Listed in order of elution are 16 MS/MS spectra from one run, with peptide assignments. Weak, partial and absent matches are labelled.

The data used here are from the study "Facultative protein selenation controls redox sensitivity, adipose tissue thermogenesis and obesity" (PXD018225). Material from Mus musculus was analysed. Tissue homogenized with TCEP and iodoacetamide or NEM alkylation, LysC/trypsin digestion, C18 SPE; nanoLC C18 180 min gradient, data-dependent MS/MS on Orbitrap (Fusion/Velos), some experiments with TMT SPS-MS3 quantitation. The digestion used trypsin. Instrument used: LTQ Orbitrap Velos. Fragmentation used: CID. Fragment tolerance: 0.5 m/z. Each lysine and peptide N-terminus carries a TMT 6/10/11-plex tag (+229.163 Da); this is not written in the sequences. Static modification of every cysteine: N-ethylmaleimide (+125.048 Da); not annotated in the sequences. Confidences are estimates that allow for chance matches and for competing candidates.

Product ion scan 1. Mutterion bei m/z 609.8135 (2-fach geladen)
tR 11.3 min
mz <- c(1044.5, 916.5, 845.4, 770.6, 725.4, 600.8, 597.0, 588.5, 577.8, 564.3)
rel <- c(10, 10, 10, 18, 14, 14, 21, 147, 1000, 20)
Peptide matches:
#1 AM[+15.9949]AYYAQR [probable]
Precursor mass error: +4.8 ppm | Bonds covered: 2 of 7 | Protein match: Hormone-sensitive lipase (Lipe, P54310) | Order not fixed by the main ion series: A1-Y5, Q7-R8
Assignments:
845.4  b5
916.5  b6

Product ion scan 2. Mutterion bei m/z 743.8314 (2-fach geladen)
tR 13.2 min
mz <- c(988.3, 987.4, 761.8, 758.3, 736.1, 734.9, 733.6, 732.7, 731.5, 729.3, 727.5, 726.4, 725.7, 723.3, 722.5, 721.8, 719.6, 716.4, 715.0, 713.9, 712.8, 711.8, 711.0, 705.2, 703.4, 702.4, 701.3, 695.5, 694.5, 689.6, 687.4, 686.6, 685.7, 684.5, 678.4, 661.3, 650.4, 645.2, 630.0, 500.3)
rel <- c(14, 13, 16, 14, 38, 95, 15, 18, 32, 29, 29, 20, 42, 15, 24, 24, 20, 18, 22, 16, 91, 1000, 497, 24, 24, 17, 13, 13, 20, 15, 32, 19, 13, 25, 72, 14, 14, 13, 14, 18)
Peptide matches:
#1 QYEM[+15.9949]GECTR [possible]
Assignments:
734.9  parent-H2O^2

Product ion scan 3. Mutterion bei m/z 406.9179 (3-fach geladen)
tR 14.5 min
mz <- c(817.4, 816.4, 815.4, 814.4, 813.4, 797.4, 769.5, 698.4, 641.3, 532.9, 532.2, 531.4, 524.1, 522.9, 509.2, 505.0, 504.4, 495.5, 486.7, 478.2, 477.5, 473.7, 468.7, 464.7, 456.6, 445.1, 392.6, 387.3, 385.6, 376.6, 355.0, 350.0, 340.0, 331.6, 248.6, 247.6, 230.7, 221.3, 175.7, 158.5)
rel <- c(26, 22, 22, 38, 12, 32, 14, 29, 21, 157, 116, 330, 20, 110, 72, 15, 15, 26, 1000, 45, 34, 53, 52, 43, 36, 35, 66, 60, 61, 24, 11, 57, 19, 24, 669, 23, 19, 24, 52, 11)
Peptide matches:
#1 THLVAHRR [probable]
Precursor mass error: +0.9 ppm | Bonds covered: 1 of 7 | Protein match: Zinc finger protein 27 (Zfp27, P10077) | Order not fixed by the main ion series: T1-R7
Assignments:
522.9  b7^2

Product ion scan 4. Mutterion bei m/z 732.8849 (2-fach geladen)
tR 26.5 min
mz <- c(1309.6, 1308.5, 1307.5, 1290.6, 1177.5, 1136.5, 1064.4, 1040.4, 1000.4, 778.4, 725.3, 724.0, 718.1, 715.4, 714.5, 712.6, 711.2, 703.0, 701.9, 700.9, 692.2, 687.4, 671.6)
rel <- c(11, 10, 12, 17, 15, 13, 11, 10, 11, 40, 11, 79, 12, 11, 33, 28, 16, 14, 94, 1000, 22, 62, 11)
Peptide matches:
#1 VNEDTM[+15.9949]ELIR [probable]
Precursor mass error: +4.1 ppm | Bonds covered: 4 of 9 | Protein match: Long-chain fatty acid transport protein 4 (Slc27a4, Q91VE0) | Order not fixed by the main ion series: V1-D4, T5-E7
Assignments:
687.4  b4
724.0  parent-H2O^2
778.4  y6
1064.4  b7
1177.5  b8
1290.6  b9

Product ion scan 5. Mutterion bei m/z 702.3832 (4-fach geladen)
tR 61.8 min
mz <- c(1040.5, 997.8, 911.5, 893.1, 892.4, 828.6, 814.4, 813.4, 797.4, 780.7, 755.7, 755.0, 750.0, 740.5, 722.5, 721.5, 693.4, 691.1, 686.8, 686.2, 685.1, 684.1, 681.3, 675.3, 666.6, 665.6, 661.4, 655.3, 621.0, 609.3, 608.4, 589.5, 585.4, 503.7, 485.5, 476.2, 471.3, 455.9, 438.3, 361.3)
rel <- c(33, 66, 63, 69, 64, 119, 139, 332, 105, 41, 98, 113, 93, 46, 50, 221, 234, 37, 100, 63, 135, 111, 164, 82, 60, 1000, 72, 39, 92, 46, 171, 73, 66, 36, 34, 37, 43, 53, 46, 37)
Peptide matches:
#1 NAAVIDPLQFHMGVDRPGVTNVAR [probable]
Precursor mass error: +4.5 ppm | Bonds covered: 7 of 23 | Protein match: Ribosomal protein S6 kinase alpha-5 (Rps6ka5, Q8C050) | Order not fixed by the main ion series: N1-V4, I5-Q9, G13-D15, R16-V19, T20-R24
Assignments:
485.5  y9^2
585.4  b4
621.0  y12^2
665.6  y18^3 or b16^3
681.3  b5-NH3
686.8  y13^2
750.0  b19^3
755.0  y14^2
813.4  y8 or b6
828.6  y15^2

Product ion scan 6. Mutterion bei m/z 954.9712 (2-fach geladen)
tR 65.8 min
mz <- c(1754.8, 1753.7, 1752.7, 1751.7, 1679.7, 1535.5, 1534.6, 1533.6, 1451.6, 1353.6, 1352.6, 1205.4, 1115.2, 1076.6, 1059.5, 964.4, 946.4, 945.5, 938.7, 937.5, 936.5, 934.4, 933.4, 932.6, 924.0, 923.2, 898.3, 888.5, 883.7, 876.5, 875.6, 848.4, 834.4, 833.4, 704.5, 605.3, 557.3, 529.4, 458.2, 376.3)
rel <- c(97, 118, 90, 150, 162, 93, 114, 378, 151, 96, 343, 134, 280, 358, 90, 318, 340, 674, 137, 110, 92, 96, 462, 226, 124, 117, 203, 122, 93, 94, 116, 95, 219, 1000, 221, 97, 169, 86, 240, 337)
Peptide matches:
#1 CVFEMPNENDK [confident]
Precursor mass error: +6.0 ppm | Bonds covered: 8 of 10 | Protein match: Vesicle-associated membrane protein-associated protein A (Vapa, Q9WV55) | Order not fixed by the main ion series: N7-E8, N9-D10
Assignments:
376.3  y1
458.2  b1
529.4  a2
557.3  b2
605.3  y3
704.5  b3
833.4  b4
834.4  b4 isotope
848.4  y5
936.5  a5
945.5  y6
964.4  b5
1059.5  y7-NH3
1076.6  y7
1205.4  y8
1352.6  y9
1353.6  y9 isotope
1451.6  y10
1533.6  b10
1534.6  b10 isotope

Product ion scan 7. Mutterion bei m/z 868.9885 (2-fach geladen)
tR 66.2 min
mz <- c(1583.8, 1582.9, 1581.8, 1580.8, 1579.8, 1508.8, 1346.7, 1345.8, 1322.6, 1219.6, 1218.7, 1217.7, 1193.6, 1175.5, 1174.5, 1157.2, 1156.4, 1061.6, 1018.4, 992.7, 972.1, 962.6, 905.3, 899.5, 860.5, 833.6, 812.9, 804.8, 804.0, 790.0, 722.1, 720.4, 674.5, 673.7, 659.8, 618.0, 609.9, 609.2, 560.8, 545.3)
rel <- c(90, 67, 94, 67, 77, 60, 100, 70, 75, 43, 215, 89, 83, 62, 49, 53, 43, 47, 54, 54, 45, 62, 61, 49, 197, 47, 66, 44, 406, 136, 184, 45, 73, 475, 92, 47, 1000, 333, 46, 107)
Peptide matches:
#1 WELSKDQPYL [confident]
Precursor mass error: +4.2 ppm | Bonds covered: 5 of 9 | Protein match: NADH dehydrogenase [ubiquinone] 1 alpha subcomplex subunit 7 (Ndufa7, Q9Z1P6) | Order not fixed by the main ion series: W1-E2, L3-S4, K5-D6, Y9-L10
Assignments:
545.3  b2
609.2  b6^2
673.7  b7^2
722.1  b8^2
992.7  y6
1061.6  y7-H2O
1174.5  y8-H2O
1217.7  b6
1345.8  b7

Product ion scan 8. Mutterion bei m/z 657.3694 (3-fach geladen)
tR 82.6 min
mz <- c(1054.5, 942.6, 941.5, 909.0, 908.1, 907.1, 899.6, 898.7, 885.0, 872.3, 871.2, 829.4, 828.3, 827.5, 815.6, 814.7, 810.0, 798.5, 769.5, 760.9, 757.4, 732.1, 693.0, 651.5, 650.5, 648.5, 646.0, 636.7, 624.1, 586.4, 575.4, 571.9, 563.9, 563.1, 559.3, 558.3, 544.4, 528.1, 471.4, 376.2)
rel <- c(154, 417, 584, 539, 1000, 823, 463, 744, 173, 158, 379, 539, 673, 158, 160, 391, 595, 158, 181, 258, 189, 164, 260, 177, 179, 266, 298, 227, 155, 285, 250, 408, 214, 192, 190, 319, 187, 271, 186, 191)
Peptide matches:
#1 ICQELIAAAQPFRR [confident]
Precursor mass error: +4.7 ppm | Bonds covered: 7 of 13 | Protein match: Threonine--tRNA ligase, mitochondrial (Tars2, Q3UQ84) | Order not fixed by the main ion series: C2-Q3, A7-Q10, P11-R13
Assignments:
571.9  y10^2
575.4  y4
636.7  y11^2
757.4  y6-NH3
814.7  y13^2
828.3  b4
898.7  b13^2
941.5  b5
942.6  b5 isotope
1054.5  b6

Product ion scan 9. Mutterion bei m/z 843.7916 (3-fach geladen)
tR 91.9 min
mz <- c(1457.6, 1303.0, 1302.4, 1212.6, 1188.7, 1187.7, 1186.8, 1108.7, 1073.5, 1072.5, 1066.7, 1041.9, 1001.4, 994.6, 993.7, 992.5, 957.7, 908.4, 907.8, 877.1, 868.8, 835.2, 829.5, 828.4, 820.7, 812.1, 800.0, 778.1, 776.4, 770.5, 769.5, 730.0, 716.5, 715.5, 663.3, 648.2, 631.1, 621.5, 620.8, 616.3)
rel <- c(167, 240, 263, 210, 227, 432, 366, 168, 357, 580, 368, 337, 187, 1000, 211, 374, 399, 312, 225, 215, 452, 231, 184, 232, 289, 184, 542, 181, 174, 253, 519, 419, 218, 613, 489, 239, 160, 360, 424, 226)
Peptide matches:
#1 GLCRPENIGYPFLVSVPASR [probable]
Precursor mass error: +4.6 ppm | Bonds covered: 7 of 19 | Protein match: Ubiquitin carboxyl-terminal hydrolase 19 (Usp19, Q3UJD6) | Order not fixed by the main ion series: G1-G9, V16-R20
Assignments:
616.3  y6
648.2  b9^2
715.5  y7
716.5  y7 isotope
778.1  b11^2
828.4  y8
908.4  b13^2
957.7  b14^2
1001.4  b15^2
1072.5  y10
1073.5  y10 isotope
1457.6  b10

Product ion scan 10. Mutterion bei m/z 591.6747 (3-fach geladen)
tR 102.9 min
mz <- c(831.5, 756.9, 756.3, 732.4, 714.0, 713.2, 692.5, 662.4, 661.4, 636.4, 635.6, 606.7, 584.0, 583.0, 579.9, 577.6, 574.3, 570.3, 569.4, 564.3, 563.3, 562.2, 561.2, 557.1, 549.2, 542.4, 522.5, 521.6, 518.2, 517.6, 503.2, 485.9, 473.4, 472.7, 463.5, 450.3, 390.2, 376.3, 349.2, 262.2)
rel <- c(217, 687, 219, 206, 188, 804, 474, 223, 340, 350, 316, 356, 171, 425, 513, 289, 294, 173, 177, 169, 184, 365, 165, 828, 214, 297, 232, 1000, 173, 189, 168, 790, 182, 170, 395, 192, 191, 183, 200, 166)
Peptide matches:
#1 SLGQILEAAVNVSSR [probable]
Precursor mass error: +1.6 ppm | Bonds covered: 7 of 14 | Protein match: Maestro heat-like repeat-containing protein family member 1 (Mroh1, E0CZ22) | Order not fixed by the main ion series: S1-Q4, I5-E7, N11-V12, S14-R15
Assignments:
262.2  y2
349.2  y3
485.9  b7^2
521.6  b8^2
557.1  b9^2
562.2  y5
579.9  y11^2
606.7  b10^2
661.4  y6
713.2  b12^2
732.4  y7
756.3  b13^2

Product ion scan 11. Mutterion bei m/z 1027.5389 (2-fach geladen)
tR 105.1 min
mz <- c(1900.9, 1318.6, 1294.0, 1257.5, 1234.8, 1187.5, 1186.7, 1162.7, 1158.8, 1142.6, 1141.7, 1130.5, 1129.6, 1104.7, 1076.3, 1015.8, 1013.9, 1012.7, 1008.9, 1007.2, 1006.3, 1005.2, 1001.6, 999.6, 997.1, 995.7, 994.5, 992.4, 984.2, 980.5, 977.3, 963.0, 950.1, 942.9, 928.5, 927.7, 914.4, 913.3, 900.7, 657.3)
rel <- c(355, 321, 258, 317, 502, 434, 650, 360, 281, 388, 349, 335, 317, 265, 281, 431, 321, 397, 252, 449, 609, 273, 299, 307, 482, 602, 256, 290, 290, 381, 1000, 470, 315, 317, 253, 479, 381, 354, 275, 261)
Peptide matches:
#1 ELNVIEVDYFEEAVR [possible]
Assignments:
657.3  a4
913.3  y7
927.7  b6
928.5  b6 isotope
1008.9  b7-H2O
1141.7  b8

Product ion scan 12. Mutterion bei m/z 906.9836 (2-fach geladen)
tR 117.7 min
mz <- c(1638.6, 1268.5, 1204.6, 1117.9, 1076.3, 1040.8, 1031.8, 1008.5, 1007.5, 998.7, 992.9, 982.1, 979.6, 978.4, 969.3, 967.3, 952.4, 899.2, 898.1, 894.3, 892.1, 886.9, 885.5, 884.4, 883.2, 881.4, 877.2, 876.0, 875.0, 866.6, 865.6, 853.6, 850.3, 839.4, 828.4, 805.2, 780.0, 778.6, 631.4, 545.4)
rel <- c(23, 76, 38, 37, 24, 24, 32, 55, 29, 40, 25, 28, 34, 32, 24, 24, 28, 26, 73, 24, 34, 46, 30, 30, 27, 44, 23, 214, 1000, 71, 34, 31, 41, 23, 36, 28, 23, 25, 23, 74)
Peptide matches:
#1 TVDNM[+15.9949]SIISWFVR [probable]
Precursor mass error: +4.6 ppm | Bonds covered: 3 of 12 | Protein match: 1-acyl-sn-glycerol-3-phosphate acyltransferase beta (Agpat2, Q8K3K7) | Order not fixed by the main ion series: T1-D3, N4-M5, S6-V12
Assignments:
545.4  b3
631.4  a4
898.1  parent-H2O^2
978.4  a7
1007.5  y8
1268.5  y10
1638.6  b12

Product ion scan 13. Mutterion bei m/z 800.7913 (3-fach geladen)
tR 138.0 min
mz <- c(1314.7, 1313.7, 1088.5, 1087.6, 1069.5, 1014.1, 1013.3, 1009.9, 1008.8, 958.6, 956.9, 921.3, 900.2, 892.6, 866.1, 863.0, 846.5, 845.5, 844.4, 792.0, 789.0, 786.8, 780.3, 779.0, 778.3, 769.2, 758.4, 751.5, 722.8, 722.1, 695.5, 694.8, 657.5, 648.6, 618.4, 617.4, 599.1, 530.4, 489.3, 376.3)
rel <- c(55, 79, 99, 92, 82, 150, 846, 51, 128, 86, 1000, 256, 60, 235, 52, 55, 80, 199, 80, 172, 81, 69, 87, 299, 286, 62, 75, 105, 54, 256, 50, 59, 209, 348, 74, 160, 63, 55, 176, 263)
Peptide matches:
#1 ITVVQEVDTVEICGALK [probable]
Precursor mass error: +5.5 ppm | Bonds covered: 8 of 16 | Protein match: Glycerol-3-phosphate dehydrogenase [NAD(+)], cytoplasmic (Gpd1, P13707) | Order not fixed by the main ion series: I1-E6, V7-V10
Assignments:
376.3  y1
489.3  y2
617.4  y4
618.4  y4 isotope
648.6  b10-H2O^2
657.5  b10^2
722.1  b11^2
751.5  y11^2
778.3  b12^2
845.5  y5
846.5  y5 isotope
892.6  b13^2
921.3  b14^2
956.9  b15^2
958.6  y6
1013.3  b16^2
1087.6  y7
1313.7  b10
1314.7  b10 isotope

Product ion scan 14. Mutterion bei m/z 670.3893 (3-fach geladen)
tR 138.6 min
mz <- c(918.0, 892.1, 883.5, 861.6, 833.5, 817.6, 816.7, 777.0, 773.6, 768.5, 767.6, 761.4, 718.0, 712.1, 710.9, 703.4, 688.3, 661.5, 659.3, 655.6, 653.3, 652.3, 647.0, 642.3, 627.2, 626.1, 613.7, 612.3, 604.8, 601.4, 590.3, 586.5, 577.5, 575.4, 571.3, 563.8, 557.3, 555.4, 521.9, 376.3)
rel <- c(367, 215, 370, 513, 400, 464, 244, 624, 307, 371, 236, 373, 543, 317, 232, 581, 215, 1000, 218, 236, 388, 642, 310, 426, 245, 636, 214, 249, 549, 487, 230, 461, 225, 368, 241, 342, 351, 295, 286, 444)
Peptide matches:
#1 LPGTGIDPEVLLSEAIR [probable]
Precursor mass error: +2.6 ppm | Bonds covered: 8 of 16 | Protein match: Protein O-mannosyl-transferase TMEM260 (Tmem260, Q8BMD6) | Order not fixed by the main ion series: L1-I6, P8-V10, E14-A15
Assignments:
563.8  y10^2
575.4  y5
604.8  b10^2
612.3  y11-H2O^2
661.5  b11^2
688.3  y6
718.0  b12^2
761.4  b13^2
768.5  b6
861.6  b15^2
883.5  b7
918.0  b16^2

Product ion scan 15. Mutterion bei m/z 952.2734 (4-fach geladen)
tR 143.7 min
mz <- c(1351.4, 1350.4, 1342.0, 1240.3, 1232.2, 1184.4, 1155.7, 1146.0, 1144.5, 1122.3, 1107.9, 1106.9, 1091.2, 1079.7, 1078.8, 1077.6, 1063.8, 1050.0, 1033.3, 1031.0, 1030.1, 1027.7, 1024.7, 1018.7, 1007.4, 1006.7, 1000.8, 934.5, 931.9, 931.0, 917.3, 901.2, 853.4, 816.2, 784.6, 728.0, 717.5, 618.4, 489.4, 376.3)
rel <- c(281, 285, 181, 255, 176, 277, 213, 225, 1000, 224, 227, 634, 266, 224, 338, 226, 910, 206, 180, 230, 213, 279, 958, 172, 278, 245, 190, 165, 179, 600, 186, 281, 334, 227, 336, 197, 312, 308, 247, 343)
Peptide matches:
#1 IEEGVPQFLVLISSGKSDDEVDDSAVELK [probable]
Precursor mass error: +4.0 ppm | Bonds covered: 10 of 28 | Protein match: Collagen alpha-3(VI) chain (Col6a3, E9PWQ3) | Order not fixed by the main ion series: E2-V10, I12-S14, G15-K16, D18-A25
Assignments:
376.3  y1
489.4  y2
618.4  y3
717.5  y4
728.0  b11^2
1033.3  y15^2
1078.8  b16^2
1122.3  b17^2
1155.7  y28^3
1342.0  b10

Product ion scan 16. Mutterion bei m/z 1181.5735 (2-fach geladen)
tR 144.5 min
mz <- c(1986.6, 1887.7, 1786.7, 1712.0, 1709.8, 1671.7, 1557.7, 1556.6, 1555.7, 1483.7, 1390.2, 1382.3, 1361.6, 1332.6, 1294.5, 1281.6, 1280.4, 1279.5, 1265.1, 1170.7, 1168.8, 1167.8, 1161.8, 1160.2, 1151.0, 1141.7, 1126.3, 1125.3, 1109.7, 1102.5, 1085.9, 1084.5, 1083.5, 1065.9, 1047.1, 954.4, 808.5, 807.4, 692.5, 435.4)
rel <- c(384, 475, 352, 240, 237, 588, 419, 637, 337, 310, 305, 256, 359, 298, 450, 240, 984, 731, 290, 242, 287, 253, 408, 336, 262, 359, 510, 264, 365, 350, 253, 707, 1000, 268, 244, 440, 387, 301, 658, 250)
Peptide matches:
#1 FVTTEFEPCFDAADFIR [probable]
Precursor mass error: +5.7 ppm | Bonds covered: 5 of 16 | Protein match: Glycine amidinotransferase, mitochondrial (Gatm, Q9D964) | Order not fixed by the main ion series: F1-E5, F6-E7, P8-C9, F10-D11, A12-D14, F15-R17
Assignments:
435.4  y3
692.5  y6
807.4  b5 or y7
954.4  y8
1083.5  b7
1084.5  b7 isotope
1279.5  y10
1555.7  y12